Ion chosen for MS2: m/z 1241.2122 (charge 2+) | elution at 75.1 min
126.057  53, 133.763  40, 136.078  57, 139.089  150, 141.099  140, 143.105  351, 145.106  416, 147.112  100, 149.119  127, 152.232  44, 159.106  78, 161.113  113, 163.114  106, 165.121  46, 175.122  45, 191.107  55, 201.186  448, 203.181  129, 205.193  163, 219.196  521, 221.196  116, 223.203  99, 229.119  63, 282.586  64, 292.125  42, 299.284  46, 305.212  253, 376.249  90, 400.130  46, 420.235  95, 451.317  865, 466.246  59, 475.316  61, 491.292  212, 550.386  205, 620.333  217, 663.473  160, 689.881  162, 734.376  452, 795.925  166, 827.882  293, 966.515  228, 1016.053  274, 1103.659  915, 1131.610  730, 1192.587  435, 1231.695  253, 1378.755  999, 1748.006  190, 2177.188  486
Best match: (+304.21)-WENPK(+304.21)DPDEVLVK(+304.21) - high
Modifications: an iTRAQ 8-plex tag on the N-terminus, an iTRAQ 8-plex tag on K5 and an iTRAQ 8-plex tag on K13; Theoretical neutral mass: 2480.4043 Da; Share of listed intensity explained: 45%; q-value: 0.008; Order not shown by the fragments: P4-D6, P7-D8, E9-V10
Fragment assignments:
451.317 y1
550.386 y2
663.473 y3
1103.659 y7
491.292 b1
620.333 b2
734.376 b3
1378.755 b6
689.881 b6²⁺
795.925 b8²⁺
966.515 b11²⁺
1016.053 b12²⁺
229.119 int EV
305.212 intact tag

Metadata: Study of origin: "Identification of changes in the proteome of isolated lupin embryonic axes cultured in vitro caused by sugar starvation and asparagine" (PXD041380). The study's record names Lupinus albus and Lupinus mutabilis. The sample: material: embryonic axes; time: 96 h in vitro culture; medium: Heller medium. The protein sample was treated with trypsin for digestion. These spectra were measured on Q Exactive.